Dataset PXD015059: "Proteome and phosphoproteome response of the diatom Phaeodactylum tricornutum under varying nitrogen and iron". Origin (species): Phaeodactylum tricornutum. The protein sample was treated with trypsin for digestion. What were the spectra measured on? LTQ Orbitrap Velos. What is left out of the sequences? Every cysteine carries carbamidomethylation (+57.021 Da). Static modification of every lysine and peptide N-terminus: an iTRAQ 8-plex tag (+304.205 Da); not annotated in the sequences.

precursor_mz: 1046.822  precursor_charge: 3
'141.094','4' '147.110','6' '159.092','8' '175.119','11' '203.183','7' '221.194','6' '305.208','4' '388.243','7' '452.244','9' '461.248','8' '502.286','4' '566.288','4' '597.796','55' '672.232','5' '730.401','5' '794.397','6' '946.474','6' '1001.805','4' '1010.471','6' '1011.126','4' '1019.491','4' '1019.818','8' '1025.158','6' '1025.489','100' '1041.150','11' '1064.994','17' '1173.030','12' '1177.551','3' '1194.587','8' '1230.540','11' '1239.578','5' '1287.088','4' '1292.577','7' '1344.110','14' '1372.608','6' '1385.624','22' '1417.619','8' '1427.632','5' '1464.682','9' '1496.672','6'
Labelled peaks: 175.119 [y1], 461.248 [y4], 1194.587 [y10], 597.796 [y10^2], 1064.994 [y17^2], 1173.030 [y19^2], 1230.540 [y20^2], 1287.088 [y21^2], 1344.110 [y22^2], 452.244 [b1], 566.288 [b2], 794.397 [b4], 1010.471 [b6], 1239.578 [b8], 1496.672 [b10], 1177.551 [y10-17], 1292.577 [y11-17], 730.401 [b4-64], 946.474 [b6-64], 1025.489 [prec-64^3], 1041.150 [prec-17^3], 159.092 [Imm-W]
Top hit: M(+15.99)NIDTDTQWAFWDGVREYEATNR
Match probability: 0.90
Other contenders: -
Modified residues: oxidation on M1 | Elemental formula: C130[13C]7H200N37[15N]O45S | Theoretical neutral mass: 3137.4456 Da | Measured neutral mass: 3137.444 Da | Order not shown by the fragments: T5-D6, T7-Q8, W9-A10, F11-D13, G14-E19, A20-N22